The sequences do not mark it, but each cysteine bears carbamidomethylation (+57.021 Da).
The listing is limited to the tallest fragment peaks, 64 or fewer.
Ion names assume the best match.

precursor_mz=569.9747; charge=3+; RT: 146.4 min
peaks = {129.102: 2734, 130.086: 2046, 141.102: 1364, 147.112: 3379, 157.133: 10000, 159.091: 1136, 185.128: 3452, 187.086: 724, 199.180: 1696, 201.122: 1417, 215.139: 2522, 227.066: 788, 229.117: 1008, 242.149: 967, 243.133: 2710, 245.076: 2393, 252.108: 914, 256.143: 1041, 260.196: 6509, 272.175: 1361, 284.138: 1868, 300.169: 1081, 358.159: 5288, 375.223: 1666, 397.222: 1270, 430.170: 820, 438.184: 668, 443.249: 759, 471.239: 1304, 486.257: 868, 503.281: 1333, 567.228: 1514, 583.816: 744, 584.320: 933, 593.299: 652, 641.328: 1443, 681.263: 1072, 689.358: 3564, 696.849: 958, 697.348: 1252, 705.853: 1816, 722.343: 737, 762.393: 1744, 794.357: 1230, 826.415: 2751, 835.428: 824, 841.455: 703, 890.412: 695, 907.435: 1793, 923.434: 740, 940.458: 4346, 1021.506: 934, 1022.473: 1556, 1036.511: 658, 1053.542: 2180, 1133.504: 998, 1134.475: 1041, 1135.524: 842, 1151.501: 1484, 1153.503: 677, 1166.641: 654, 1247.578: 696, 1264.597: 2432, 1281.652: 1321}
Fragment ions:
y1 +K	147.112
y2 +L	260.196
y3 +D	375.223
y4 +Q	503.281
y5 +W	689.358
y6 +H	826.415
y7 +N	940.458
y8 +L	1053.542
y9(2+) +L	583.816
y10 +D	1281.652
y10(2+)	641.328
y11(2+) +E	705.853
y12(2+) +I	762.393
b2 +AL	185.128
y1-18	129.102
y1-17	130.086
y4-17	486.257
y7-17	923.434
y8-17	1036.511
y11-18(2+)	696.849
a2	157.133
internal DL-28	201.122
internal IE-28	215.139
internal ED-18	227.066
internal DL	229.117
internal IE	243.133
internal ED	245.076
internal NH	252.108
internal IED	358.159
internal WQD	430.170
internal NHW	438.184
internal HWQD	567.228
imm(W)	159.091
y9(2+) M+1	584.320
y11-18(2+) M+1	697.348
Best hit: ALIEDLLNHWQDLK, probability 99%
Calculated monoisotopic mass: 1706.8992 Da
Precursor error: +1.8 ppm
Explained intensity: 71%
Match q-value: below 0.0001
Observed mass: 1706.902 Da

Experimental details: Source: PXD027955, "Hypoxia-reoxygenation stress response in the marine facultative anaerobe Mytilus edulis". The sample was taken from Mytilus edulis. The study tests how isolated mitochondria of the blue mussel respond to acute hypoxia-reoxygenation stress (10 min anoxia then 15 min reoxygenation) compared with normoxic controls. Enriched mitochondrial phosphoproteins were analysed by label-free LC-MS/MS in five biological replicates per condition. Sample conditions: material: digestive gland mitochondria; extract: phosphoprotein enrichment; treatment: hypoxia-reoxygenation (10 min anoxia, 15 min reoxygenation). The digestion used trypsin. Mass spectrometer: Q Exactive.